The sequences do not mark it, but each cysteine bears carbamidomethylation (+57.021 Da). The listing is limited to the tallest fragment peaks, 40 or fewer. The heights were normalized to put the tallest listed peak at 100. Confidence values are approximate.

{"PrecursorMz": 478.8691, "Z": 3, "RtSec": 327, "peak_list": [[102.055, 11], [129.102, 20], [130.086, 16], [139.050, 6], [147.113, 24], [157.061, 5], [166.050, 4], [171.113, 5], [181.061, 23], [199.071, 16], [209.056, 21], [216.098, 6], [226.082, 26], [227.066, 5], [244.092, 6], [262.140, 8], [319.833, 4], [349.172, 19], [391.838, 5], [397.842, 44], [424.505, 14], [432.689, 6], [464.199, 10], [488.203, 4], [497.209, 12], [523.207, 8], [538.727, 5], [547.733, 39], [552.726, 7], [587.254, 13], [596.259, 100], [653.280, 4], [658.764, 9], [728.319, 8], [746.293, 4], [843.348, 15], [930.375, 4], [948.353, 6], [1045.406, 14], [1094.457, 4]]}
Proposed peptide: ENPTEREDDSDK (high)
PTMs: none | Elemental formula: C55H87N17O28 | Calculated mass: 1433.5906 Da | Matched intensity: 70% | Source protein: Glycogen debranching enzyme (AGL, P35573) | Species: Homo sapiens | Observed mass: 1433.585 Da | Residues whose order the peaks leave open: R6-D8
Peak annotations: 102.055 -> a1; 129.102 -> y1-H2O; 130.086 -> y1-NH3; 147.113 -> y1; 216.098 -> a2; 226.082 -> b2-H2O; 227.066 -> b2-NH3; 244.092 -> b2; 262.140 -> y2; 349.172 -> y3; 397.842 -> y10(3+); 432.689 -> y7(2+); 464.199 -> y4; 488.203 -> y8-H2O(2+); 497.209 -> y8(2+); 538.727 -> y9-H2O(2+); 547.733 -> y9(2+); 587.254 -> y10-H2O(2+); 596.259 -> y10(2+); 653.280 -> y11(2+); 728.319 -> internal-PTERED; 1094.457 -> y9

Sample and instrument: Taxonomy: Homo sapiens. Conditions of this sample: method: Q Exactive, LC-MS/MS. Frag. method: HCD.